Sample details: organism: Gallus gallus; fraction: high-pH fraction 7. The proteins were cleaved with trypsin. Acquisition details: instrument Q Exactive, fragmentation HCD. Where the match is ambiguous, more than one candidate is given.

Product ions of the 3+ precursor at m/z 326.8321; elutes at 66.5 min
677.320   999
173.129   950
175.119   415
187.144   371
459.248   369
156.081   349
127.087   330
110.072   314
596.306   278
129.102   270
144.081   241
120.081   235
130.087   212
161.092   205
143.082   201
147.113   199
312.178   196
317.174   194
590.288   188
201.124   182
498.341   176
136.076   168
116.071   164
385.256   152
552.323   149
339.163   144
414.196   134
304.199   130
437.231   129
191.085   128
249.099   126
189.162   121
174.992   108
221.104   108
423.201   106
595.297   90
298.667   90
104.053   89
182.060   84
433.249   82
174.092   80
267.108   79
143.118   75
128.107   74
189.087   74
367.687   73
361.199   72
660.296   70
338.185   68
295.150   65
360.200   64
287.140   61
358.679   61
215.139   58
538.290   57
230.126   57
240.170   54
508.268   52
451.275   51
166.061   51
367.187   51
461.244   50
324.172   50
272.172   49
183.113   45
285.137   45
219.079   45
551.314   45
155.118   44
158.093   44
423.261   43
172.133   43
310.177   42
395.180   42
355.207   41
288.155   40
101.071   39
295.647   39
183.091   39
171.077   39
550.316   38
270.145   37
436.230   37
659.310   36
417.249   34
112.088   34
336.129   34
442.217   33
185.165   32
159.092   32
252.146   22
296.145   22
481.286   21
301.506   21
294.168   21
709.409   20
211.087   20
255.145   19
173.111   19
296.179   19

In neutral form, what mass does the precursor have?
Evaluating 3 × (m/z − 1.00728) gives 977.474 Da.

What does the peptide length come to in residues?
It has 8 residues.

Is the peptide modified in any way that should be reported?
No modifications to list.

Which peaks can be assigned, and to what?
104.05,Imm-M
110.07,Imm-H
112.09,Imm-R-NH3
120.08,Imm-F
158.09,y1-NH3+
161.09,a2+
171.08,b2-H2O+
175.12,y1+
189.09,b2+
230.13,y3++
270.15,internal SIS-H2O
288.16,internal SIS
294.17,y2-H2O+
295.15,y2-NH3+
295.65,y4++
312.18,y2+
339.16,y5++
442.22,y3-NH3+
459.25,y3+
590.29,y4+
659.31,y5-H2O+
660.30,y5-NH3+
677.32,y5+

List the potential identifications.
TSISMFHR - secure, 99%

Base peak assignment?
m/z 677.320, ion y5+, the last 5 residues (SMFHR), charge 1+.

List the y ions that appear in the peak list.
y1, y2, y3, y4 and y5.